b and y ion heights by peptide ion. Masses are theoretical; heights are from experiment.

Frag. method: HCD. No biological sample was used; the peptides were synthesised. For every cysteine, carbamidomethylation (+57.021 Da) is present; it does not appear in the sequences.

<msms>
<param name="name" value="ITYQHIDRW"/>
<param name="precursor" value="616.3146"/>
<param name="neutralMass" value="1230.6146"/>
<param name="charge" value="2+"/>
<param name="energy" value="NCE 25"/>
<peaks>
  <p peak_mz="1118.538" RelativeIntensity="16" ann="y8"/>
  <p peak_mz="1027.532" RelativeIntensity="8" ann="b8"/>
  <p peak_mz="1017.490" RelativeIntensity="58" ann="y7"/>
  <p peak_mz="871.431" RelativeIntensity="10" ann="b7"/>
  <p peak_mz="854.427" RelativeIntensity="39" ann="y6"/>
  <p peak_mz="756.404" RelativeIntensity="16" ann="b6"/>
  <p peak_mz="726.368" RelativeIntensity="90" ann="y5"/>
  <p peak_mz="643.320" RelativeIntensity="18" ann="b5"/>
  <p peak_mz="589.309" RelativeIntensity="39" ann="y4"/>
  <p peak_mz="559.773" RelativeIntensity="95" ann="y8(2+)"/>
  <p peak_mz="514.270" RelativeIntensity="25" ann="b8(2+)"/>
  <p peak_mz="509.249" RelativeIntensity="100" ann="y7(2+)"/>
  <p peak_mz="506.261" RelativeIntensity="11" ann="b4"/>
  <p peak_mz="476.225" RelativeIntensity="30" ann="y3"/>
  <p peak_mz="427.717" RelativeIntensity="9" ann="y6(2+)"/>
  <p peak_mz="363.688" RelativeIntensity="16" ann="y5(2+)"/>
  <p peak_mz="361.198" RelativeIntensity="25" ann="y2"/>
  <p peak_mz="215.139" RelativeIntensity="33" ann="b2"/>
  <p peak_mz="205.097" RelativeIntensity="16" ann="y1"/>
</peaks>
</msms>

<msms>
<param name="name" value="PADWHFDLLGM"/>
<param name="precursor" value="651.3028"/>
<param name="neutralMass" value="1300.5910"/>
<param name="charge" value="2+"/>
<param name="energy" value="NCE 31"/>
<peaks>
  <p peak_mz="1204.546" RelativeIntensity="3" ann="y10"/>
  <p peak_mz="1152.547" RelativeIntensity="12" ann="b10"/>
  <p peak_mz="1133.508" RelativeIntensity="4" ann="y9"/>
  <p peak_mz="1095.526" RelativeIntensity="20" ann="b9"/>
  <p peak_mz="982.442" RelativeIntensity="62" ann="b8"/>
  <p peak_mz="869.358" RelativeIntensity="32" ann="b7"/>
  <p peak_mz="832.402" RelativeIntensity="3" ann="y7"/>
  <p peak_mz="754.331" RelativeIntensity="10" ann="b6"/>
  <p peak_mz="607.262" RelativeIntensity="14" ann="b5"/>
  <p peak_mz="576.777" RelativeIntensity="5" ann="b10(2+)"/>
  <p peak_mz="548.275" RelativeIntensity="8" ann="y5"/>
  <p peak_mz="491.725" RelativeIntensity="64" ann="b8(2+)"/>
  <p peak_mz="470.203" RelativeIntensity="3" ann="b4"/>
  <p peak_mz="435.182" RelativeIntensity="100" ann="b7(2+)"/>
  <p peak_mz="377.669" RelativeIntensity="3" ann="b6(2+)"/>
  <p peak_mz="320.164" RelativeIntensity="10" ann="y3"/>
  <p peak_mz="304.135" RelativeIntensity="2" ann="b5(2+)"/>
  <p peak_mz="284.124" RelativeIntensity="9" ann="b3"/>
  <p peak_mz="207.080" RelativeIntensity="51" ann="y2"/>
  <p peak_mz="169.097" RelativeIntensity="7" ann="b2"/>
  <p peak_mz="150.058" RelativeIntensity="38" ann="y1"/>
</peaks>
</msms>

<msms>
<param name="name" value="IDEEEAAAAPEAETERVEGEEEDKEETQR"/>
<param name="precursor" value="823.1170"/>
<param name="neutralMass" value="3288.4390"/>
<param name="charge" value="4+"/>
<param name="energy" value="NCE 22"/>
<peaks>
  <p peak_mz="1195.533" RelativeIntensity="7" ann="y20(2+)"/>
  <p peak_mz="1059.459" RelativeIntensity="13" ann="y28(3+)"/>
  <p peak_mz="1021.117" RelativeIntensity="17" ann="y27(3+)"/>
  <p peak_mz="978.102" RelativeIntensity="20" ann="y26(3+)"/>
  <p peak_mz="935.088" RelativeIntensity="40" ann="y25(3+)"/>
  <p peak_mz="900.395" RelativeIntensity="10" ann="b9"/>
  <p peak_mz="892.074" RelativeIntensity="73" ann="y24(3+)"/>
  <p peak_mz="868.395" RelativeIntensity="90" ann="y23(3+)"/>
  <p peak_mz="844.716" RelativeIntensity="100" ann="y22(3+)"/>
  <p peak_mz="829.357" RelativeIntensity="13" ann="b8"/>
  <p peak_mz="821.037" RelativeIntensity="80" ann="y21(3+)"/>
  <p peak_mz="797.358" RelativeIntensity="77" ann="y20(3+)"/>
  <p peak_mz="758.320" RelativeIntensity="17" ann="b7"/>
  <p peak_mz="687.283" RelativeIntensity="17" ann="b6"/>
  <p peak_mz="616.246" RelativeIntensity="17" ann="b5"/>
  <p peak_mz="487.203" RelativeIntensity="13" ann="b4"/>
  <p peak_mz="358.161" RelativeIntensity="10" ann="b3"/>
  <p peak_mz="229.118" RelativeIntensity="20" ann="b2"/>
</peaks>
</msms>

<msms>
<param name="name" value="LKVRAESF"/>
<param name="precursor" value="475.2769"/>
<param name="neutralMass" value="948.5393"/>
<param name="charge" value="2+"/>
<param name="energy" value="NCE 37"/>
<peaks>
  <p peak_mz="836.462" RelativeIntensity="36" ann="y7"/>
  <p peak_mz="784.468" RelativeIntensity="5" ann="b7"/>
  <p peak_mz="708.367" RelativeIntensity="100" ann="y6"/>
  <p peak_mz="697.436" RelativeIntensity="14" ann="b6"/>
  <p peak_mz="609.299" RelativeIntensity="15" ann="y5"/>
  <p peak_mz="568.393" RelativeIntensity="2" ann="b5"/>
  <p peak_mz="497.356" RelativeIntensity="3" ann="b4"/>
  <p peak_mz="418.735" RelativeIntensity="10" ann="y7(2+)"/>
  <p peak_mz="392.737" RelativeIntensity="1" ann="b7(2+)"/>
  <p peak_mz="349.221" RelativeIntensity="1" ann="b6(2+)"/>
  <p peak_mz="341.255" RelativeIntensity="2" ann="b3"/>
  <p peak_mz="253.118" RelativeIntensity="13" ann="y2"/>
  <p peak_mz="242.186" RelativeIntensity="5" ann="b2"/>
  <p peak_mz="166.086" RelativeIntensity="33" ann="y1"/>
</peaks>
</msms>

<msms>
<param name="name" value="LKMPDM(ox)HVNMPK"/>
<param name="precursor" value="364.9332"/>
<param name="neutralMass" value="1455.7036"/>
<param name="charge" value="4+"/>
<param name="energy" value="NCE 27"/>
<peaks>
  <p peak_mz="987.439" RelativeIntensity="2" ann="y8"/>
  <p peak_mz="725.376" RelativeIntensity="12" ann="y6"/>
  <p peak_mz="608.270" RelativeIntensity="16" ann="y10(2+)"/>
  <p peak_mz="588.317" RelativeIntensity="24" ann="y5"/>
  <p peak_mz="542.749" RelativeIntensity="100" ann="y9(2+)"/>
  <p peak_mz="541.760" RelativeIntensity="19" ann="b9(2+)"/>
  <p peak_mz="494.223" RelativeIntensity="12" ann="y8(2+)"/>
  <p peak_mz="489.249" RelativeIntensity="27" ann="y4"/>
  <p peak_mz="484.738" RelativeIntensity="3" ann="b8(2+)"/>
  <p peak_mz="448.547" RelativeIntensity="39" ann="y11(3+)"/>
  <p peak_mz="436.710" RelativeIntensity="27" ann="y7(2+)"/>
  <p peak_mz="435.204" RelativeIntensity="4" ann="b7(2+)"/>
  <p peak_mz="375.206" RelativeIntensity="18" ann="y3"/>
  <p peak_mz="373.227" RelativeIntensity="20" ann="b3"/>
  <p peak_mz="363.192" RelativeIntensity="16" ann="y6(2+)"/>
  <p peak_mz="361.509" RelativeIntensity="3" ann="b9(3+)"/>
  <p peak_mz="290.472" RelativeIntensity="2" ann="b7(3+)"/>
  <p peak_mz="244.166" RelativeIntensity="94" ann="y2"/>
  <p peak_mz="242.186" RelativeIntensity="34" ann="b2"/>
  <p peak_mz="147.113" RelativeIntensity="44" ann="y1"/>
  <p peak_mz="122.586" RelativeIntensity="1" ann="y2(2+)"/>
</peaks>
</msms>

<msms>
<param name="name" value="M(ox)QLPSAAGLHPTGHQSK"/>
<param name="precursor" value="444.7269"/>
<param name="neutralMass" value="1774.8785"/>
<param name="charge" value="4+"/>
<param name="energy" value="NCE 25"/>
<peaks>
  <p peak_mz="891.443" RelativeIntensity="2" ann="y8"/>
  <p peak_mz="754.384" RelativeIntensity="34" ann="y7"/>
  <p peak_mz="694.357" RelativeIntensity="7" ann="y14(2+)"/>
  <p peak_mz="657.331" RelativeIntensity="3" ann="y6"/>
  <p peak_mz="645.831" RelativeIntensity="25" ann="y13(2+)"/>
  <p peak_mz="644.307" RelativeIntensity="13" ann="b6"/>
  <p peak_mz="602.315" RelativeIntensity="42" ann="y12(2+)"/>
  <p peak_mz="573.270" RelativeIntensity="12" ann="b5"/>
  <p peak_mz="566.797" RelativeIntensity="100" ann="y11(2+)"/>
  <p peak_mz="560.284" RelativeIntensity="5" ann="b11(2+)"/>
  <p peak_mz="531.278" RelativeIntensity="67" ann="y10(2+)"/>
  <p peak_mz="502.767" RelativeIntensity="3" ann="y9(2+)"/>
  <p peak_mz="500.935" RelativeIntensity="6" ann="y15(3+)"/>
  <p peak_mz="486.238" RelativeIntensity="5" ann="b4"/>
  <p peak_mz="463.241" RelativeIntensity="49" ann="y14(3+)"/>
  <p peak_mz="446.225" RelativeIntensity="18" ann="y8(2+)"/>
  <p peak_mz="401.879" RelativeIntensity="5" ann="y12(3+)"/>
  <p peak_mz="389.185" RelativeIntensity="50" ann="b3"/>
  <p peak_mz="378.200" RelativeIntensity="29" ann="y11(3+)"/>
  <p peak_mz="377.696" RelativeIntensity="17" ann="y7(2+)"/>
  <p peak_mz="362.203" RelativeIntensity="3" ann="y3"/>
  <p peak_mz="354.521" RelativeIntensity="4" ann="y10(3+)"/>
  <p peak_mz="297.819" RelativeIntensity="2" ann="y8(3+)"/>
  <p peak_mz="276.101" RelativeIntensity="29" ann="b2"/>
  <p peak_mz="252.133" RelativeIntensity="1" ann="y7(3+)"/>
  <p peak_mz="234.145" RelativeIntensity="5" ann="y2"/>
  <p peak_mz="147.113" RelativeIntensity="3" ann="y1"/>
</peaks>
</msms>

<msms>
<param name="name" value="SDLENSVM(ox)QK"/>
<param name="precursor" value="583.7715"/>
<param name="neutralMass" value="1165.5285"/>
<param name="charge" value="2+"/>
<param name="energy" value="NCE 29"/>
<peaks>
  <p peak_mz="964.477" RelativeIntensity="22" ann="y8"/>
  <p peak_mz="851.393" RelativeIntensity="70" ann="y7"/>
  <p peak_mz="722.350" RelativeIntensity="100" ann="y6"/>
  <p peak_mz="646.268" RelativeIntensity="3" ann="b6"/>
  <p peak_mz="608.307" RelativeIntensity="38" ann="y5"/>
  <p peak_mz="559.236" RelativeIntensity="3" ann="b5"/>
  <p peak_mz="521.275" RelativeIntensity="21" ann="y4"/>
  <p peak_mz="482.742" RelativeIntensity="11" ann="y8(2+)"/>
  <p peak_mz="445.193" RelativeIntensity="13" ann="b4"/>
  <p peak_mz="426.200" RelativeIntensity="3" ann="y7(2+)"/>
  <p peak_mz="422.207" RelativeIntensity="41" ann="y3"/>
  <p peak_mz="316.150" RelativeIntensity="33" ann="b3"/>
  <p peak_mz="275.171" RelativeIntensity="11" ann="y2"/>
  <p peak_mz="203.066" RelativeIntensity="36" ann="b2"/>
  <p peak_mz="147.113" RelativeIntensity="11" ann="y1"/>
</peaks>
</msms>

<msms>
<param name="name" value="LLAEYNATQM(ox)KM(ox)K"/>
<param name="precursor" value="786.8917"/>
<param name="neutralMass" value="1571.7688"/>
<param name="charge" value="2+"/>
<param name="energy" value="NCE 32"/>
<peaks>
  <p peak_mz="1346.608" RelativeIntensity="24" ann="y11"/>
  <p peak_mz="1279.635" RelativeIntensity="2" ann="b11"/>
  <p peak_mz="1275.571" RelativeIntensity="13" ann="y10"/>
  <p peak_mz="1151.540" RelativeIntensity="2" ann="b10"/>
  <p peak_mz="1146.528" RelativeIntensity="25" ann="y9"/>
  <p peak_mz="983.465" RelativeIntensity="33" ann="y8"/>
  <p peak_mz="869.422" RelativeIntensity="19" ann="y7"/>
  <p peak_mz="798.385" RelativeIntensity="23" ann="y6"/>
  <p peak_mz="775.398" RelativeIntensity="3" ann="b7"/>
  <p peak_mz="730.350" RelativeIntensity="14" ann="y12(2+)"/>
  <p peak_mz="704.361" RelativeIntensity="2" ann="b6"/>
  <p peak_mz="697.337" RelativeIntensity="10" ann="y5"/>
  <p peak_mz="673.808" RelativeIntensity="34" ann="y11(2+)"/>
  <p peak_mz="638.289" RelativeIntensity="14" ann="y10(2+)"/>
  <p peak_mz="590.318" RelativeIntensity="4" ann="b5"/>
  <p peak_mz="573.768" RelativeIntensity="14" ann="y9(2+)"/>
  <p peak_mz="569.279" RelativeIntensity="9" ann="y4"/>
  <p peak_mz="492.236" RelativeIntensity="5" ann="y8(2+)"/>
  <p peak_mz="427.255" RelativeIntensity="23" ann="b4"/>
  <p peak_mz="422.243" RelativeIntensity="11" ann="y3"/>
  <p peak_mz="298.213" RelativeIntensity="37" ann="b3"/>
  <p peak_mz="294.148" RelativeIntensity="20" ann="y2"/>
  <p peak_mz="227.175" RelativeIntensity="100" ann="b2"/>
  <p peak_mz="147.113" RelativeIntensity="14" ann="y1"/>
</peaks>
</msms>

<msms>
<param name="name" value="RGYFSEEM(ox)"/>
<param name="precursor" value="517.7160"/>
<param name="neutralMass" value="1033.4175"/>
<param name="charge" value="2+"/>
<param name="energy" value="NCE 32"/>
<peaks>
  <p peak_mz="869.379" RelativeIntensity="52" ann="b7"/>
  <p peak_mz="740.336" RelativeIntensity="63" ann="b6"/>
  <p peak_mz="611.294" RelativeIntensity="23" ann="b5"/>
  <p peak_mz="524.262" RelativeIntensity="34" ann="b4"/>
  <p peak_mz="377.193" RelativeIntensity="10" ann="b3"/>
  <p peak_mz="295.096" RelativeIntensity="8" ann="y2"/>
  <p peak_mz="214.130" RelativeIntensity="2" ann="b2"/>
  <p peak_mz="166.053" RelativeIntensity="100" ann="y1"/>
</peaks>
</msms>

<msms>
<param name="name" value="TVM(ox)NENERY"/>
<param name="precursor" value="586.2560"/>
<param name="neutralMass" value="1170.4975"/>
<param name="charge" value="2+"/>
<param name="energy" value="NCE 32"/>
<peaks>
  <p peak_mz="1070.457" RelativeIntensity="5" ann="y8"/>
  <p peak_mz="971.389" RelativeIntensity="100" ann="y7"/>
  <p peak_mz="834.330" RelativeIntensity="6" ann="b7"/>
  <p peak_mz="824.353" RelativeIntensity="91" ann="y6"/>
  <p peak_mz="710.310" RelativeIntensity="35" ann="y5"/>
  <p peak_mz="581.268" RelativeIntensity="37" ann="y4"/>
  <p peak_mz="535.732" RelativeIntensity="7" ann="y8(2+)"/>
  <p peak_mz="486.198" RelativeIntensity="18" ann="y7(2+)"/>
  <p peak_mz="467.225" RelativeIntensity="11" ann="y3"/>
  <p peak_mz="348.159" RelativeIntensity="6" ann="b3"/>
  <p peak_mz="338.182" RelativeIntensity="13" ann="y2"/>
  <p peak_mz="201.123" RelativeIntensity="33" ann="b2"/>
  <p peak_mz="182.081" RelativeIntensity="13" ann="y1"/>
</peaks>
</msms>

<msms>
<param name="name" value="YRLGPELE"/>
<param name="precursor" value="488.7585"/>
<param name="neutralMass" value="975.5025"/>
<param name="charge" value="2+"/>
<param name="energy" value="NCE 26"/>
<peaks>
  <p peak_mz="829.457" RelativeIntensity="53" ann="b7"/>
  <p peak_mz="716.373" RelativeIntensity="100" ann="b6"/>
  <p peak_mz="657.345" RelativeIntensity="4" ann="y6"/>
  <p peak_mz="587.330" RelativeIntensity="2" ann="b5"/>
  <p peak_mz="544.261" RelativeIntensity="1" ann="y5"/>
  <p peak_mz="490.277" RelativeIntensity="7" ann="b4"/>
  <p peak_mz="487.240" RelativeIntensity="3" ann="y4"/>
  <p peak_mz="433.256" RelativeIntensity="4" ann="b3"/>
  <p peak_mz="415.232" RelativeIntensity="14" ann="b7(2+)"/>
  <p peak_mz="358.690" RelativeIntensity="12" ann="b6(2+)"/>
  <p peak_mz="320.172" RelativeIntensity="7" ann="b2"/>
  <p peak_mz="294.169" RelativeIntensity="3" ann="b5(2+)"/>
  <p peak_mz="261.145" RelativeIntensity="28" ann="y2"/>
  <p peak_mz="148.060" RelativeIntensity="49" ann="y1"/>
</peaks>
</msms>

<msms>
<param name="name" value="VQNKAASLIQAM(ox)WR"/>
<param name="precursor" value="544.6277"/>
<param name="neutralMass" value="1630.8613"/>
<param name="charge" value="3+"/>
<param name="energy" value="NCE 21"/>
<peaks>
  <p peak_mz="1053.605" RelativeIntensity="1" ann="b10"/>
  <p peak_mz="925.547" RelativeIntensity="16" ann="b9"/>
  <p peak_mz="820.413" RelativeIntensity="20" ann="y6"/>
  <p peak_mz="812.462" RelativeIntensity="63" ann="b8"/>
  <p peak_mz="766.904" RelativeIntensity="5" ann="y13(2+)"/>
  <p peak_mz="729.382" RelativeIntensity="1" ann="b13(2+)"/>
  <p peak_mz="707.329" RelativeIntensity="100" ann="y5"/>
  <p peak_mz="702.874" RelativeIntensity="16" ann="y12(2+)"/>
  <p peak_mz="699.378" RelativeIntensity="10" ann="b7"/>
  <p peak_mz="636.342" RelativeIntensity="3" ann="b12(2+)"/>
  <p peak_mz="612.346" RelativeIntensity="5" ann="b6"/>
  <p peak_mz="579.271" RelativeIntensity="53" ann="y4"/>
  <p peak_mz="562.825" RelativeIntensity="9" ann="b11(2+)"/>
  <p peak_mz="527.306" RelativeIntensity="19" ann="b10(2+)"/>
  <p peak_mz="510.768" RelativeIntensity="1" ann="y8(2+)"/>
  <p peak_mz="508.234" RelativeIntensity="16" ann="y3"/>
  <p peak_mz="467.252" RelativeIntensity="1" ann="y7(2+)"/>
  <p peak_mz="463.277" RelativeIntensity="23" ann="b9(2+)"/>
  <p peak_mz="410.710" RelativeIntensity="23" ann="y6(2+)"/>
  <p peak_mz="406.735" RelativeIntensity="33" ann="b8(2+)"/>
  <p peak_mz="361.198" RelativeIntensity="7" ann="y2"/>
  <p peak_mz="354.168" RelativeIntensity="18" ann="y5(2+)"/>
  <p peak_mz="350.193" RelativeIntensity="2" ann="b7(2+)"/>
  <p peak_mz="342.177" RelativeIntensity="1" ann="b3"/>
  <p peak_mz="290.139" RelativeIntensity="4" ann="y4(2+)"/>
  <p peak_mz="228.134" RelativeIntensity="7" ann="b2"/>
  <p peak_mz="175.119" RelativeIntensity="3" ann="y1"/>
</peaks>
</msms>

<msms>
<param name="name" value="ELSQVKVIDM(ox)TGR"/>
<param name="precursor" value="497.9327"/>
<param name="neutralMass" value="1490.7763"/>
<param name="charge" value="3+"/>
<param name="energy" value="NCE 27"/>
<peaks>
  <p peak_mz="1034.566" RelativeIntensity="3" ann="y9"/>
  <p peak_mz="935.498" RelativeIntensity="6" ann="y8"/>
  <p peak_mz="807.403" RelativeIntensity="21" ann="y7"/>
  <p peak_mz="784.456" RelativeIntensity="3" ann="b7"/>
  <p peak_mz="708.334" RelativeIntensity="27" ann="y6"/>
  <p peak_mz="681.874" RelativeIntensity="5" ann="y12(2+)"/>
  <p peak_mz="625.332" RelativeIntensity="100" ann="y11(2+)"/>
  <p peak_mz="595.250" RelativeIntensity="58" ann="y5"/>
  <p peak_mz="581.816" RelativeIntensity="14" ann="y10(2+)"/>
  <p peak_mz="517.787" RelativeIntensity="44" ann="y9(2+)"/>
  <p peak_mz="480.223" RelativeIntensity="24" ann="y4"/>
  <p peak_mz="468.253" RelativeIntensity="47" ann="y8(2+)"/>
  <p peak_mz="404.205" RelativeIntensity="2" ann="y7(2+)"/>
  <p peak_mz="354.671" RelativeIntensity="6" ann="y6(2+)"/>
  <p peak_mz="333.188" RelativeIntensity="17" ann="y3"/>
  <p peak_mz="298.129" RelativeIntensity="5" ann="y5(2+)"/>
  <p peak_mz="243.134" RelativeIntensity="8" ann="b2"/>
  <p peak_mz="240.615" RelativeIntensity="3" ann="y4(2+)"/>
  <p peak_mz="232.140" RelativeIntensity="8" ann="y2"/>
  <p peak_mz="175.119" RelativeIntensity="2" ann="y1"/>
</peaks>
</msms>

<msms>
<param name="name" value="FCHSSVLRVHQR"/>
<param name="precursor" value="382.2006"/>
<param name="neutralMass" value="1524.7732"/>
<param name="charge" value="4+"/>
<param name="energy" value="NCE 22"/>
<peaks>
  <p peak_mz="541.315" RelativeIntensity="22" ann="y9(2+)"/>
  <p peak_mz="497.799" RelativeIntensity="15" ann="y8(2+)"/>
  <p peak_mz="460.242" RelativeIntensity="100" ann="y11(3+)"/>
  <p peak_mz="454.283" RelativeIntensity="12" ann="y7(2+)"/>
  <p peak_mz="445.165" RelativeIntensity="5" ann="b3"/>
  <p peak_mz="406.899" RelativeIntensity="25" ann="y10(3+)"/>
  <p peak_mz="404.749" RelativeIntensity="22" ann="y6(2+)"/>
  <p peak_mz="361.212" RelativeIntensity="7" ann="y9(3+)"/>
  <p peak_mz="310.118" RelativeIntensity="2" ann="b5(2+)"/>
  <p peak_mz="308.106" RelativeIntensity="2" ann="b2"/>
  <p peak_mz="303.191" RelativeIntensity="2" ann="y7(3+)"/>
  <p peak_mz="223.086" RelativeIntensity="3" ann="b3(2+)"/>
</peaks>
</msms>